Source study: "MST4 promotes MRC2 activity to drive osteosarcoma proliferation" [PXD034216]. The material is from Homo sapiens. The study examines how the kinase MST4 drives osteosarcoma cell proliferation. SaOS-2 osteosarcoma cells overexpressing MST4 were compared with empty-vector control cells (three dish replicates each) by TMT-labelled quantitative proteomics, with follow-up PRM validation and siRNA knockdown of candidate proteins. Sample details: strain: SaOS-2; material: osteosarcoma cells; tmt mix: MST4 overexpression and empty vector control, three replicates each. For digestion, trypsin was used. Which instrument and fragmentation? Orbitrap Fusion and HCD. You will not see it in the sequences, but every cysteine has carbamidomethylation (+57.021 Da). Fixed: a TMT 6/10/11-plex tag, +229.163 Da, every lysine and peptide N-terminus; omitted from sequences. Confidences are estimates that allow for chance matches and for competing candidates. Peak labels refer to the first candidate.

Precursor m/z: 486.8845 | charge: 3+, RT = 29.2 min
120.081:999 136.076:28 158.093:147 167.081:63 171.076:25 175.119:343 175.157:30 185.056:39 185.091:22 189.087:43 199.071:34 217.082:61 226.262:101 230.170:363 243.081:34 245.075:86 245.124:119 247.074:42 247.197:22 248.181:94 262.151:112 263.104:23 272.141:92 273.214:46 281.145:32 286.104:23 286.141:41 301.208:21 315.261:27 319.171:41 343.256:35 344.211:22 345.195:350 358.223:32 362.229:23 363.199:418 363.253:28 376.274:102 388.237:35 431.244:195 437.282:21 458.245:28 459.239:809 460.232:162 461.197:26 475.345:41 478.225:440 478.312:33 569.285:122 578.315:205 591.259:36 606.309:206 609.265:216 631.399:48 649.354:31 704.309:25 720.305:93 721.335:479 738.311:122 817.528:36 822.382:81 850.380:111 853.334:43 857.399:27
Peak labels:
ion	m/z
y1 +R	175.12
y2 +S	262.15
y3 +T	363.20
y4 +D	478.23
y5 +M	609.27
y6 +E	738.31
y7 +D	853.33
b1 +D	345.20
b2 +N	459.24
b3 +F	606.31
b4 +D	721.34
b5 +E	850.38
y1-NH3	158.09
y2-NH3	245.12
y4-NH3	461.20
y5-H2O	591.26
y6-H2O	720.31
b4-NH3	704.31
a2	431.24
a3	578.32
a5	822.38
TS-H2O internal	171.08
TS internal	189.09
DT-H2O internal	199.07
DT internal	217.08
DE internal	245.08
MD internal	247.07
FD internal	263.10
imm F	120.08
intact tag	230.17
Peptide: DNFDEMDTSR 0.99
Modified residues: only the fixed ones; Molecular formula: C56[13C]4H92N15[15N]O24S; Calculated monoisotopic mass: 1457.6296 Da; Mass error: +1.4 ppm; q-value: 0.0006; Protein match: Tubulin gamma-1 chain (TUBG1, P23258); Location: 416-425; Precursor neutral mass: 1457.632 Da; Order not shown by the fragments: none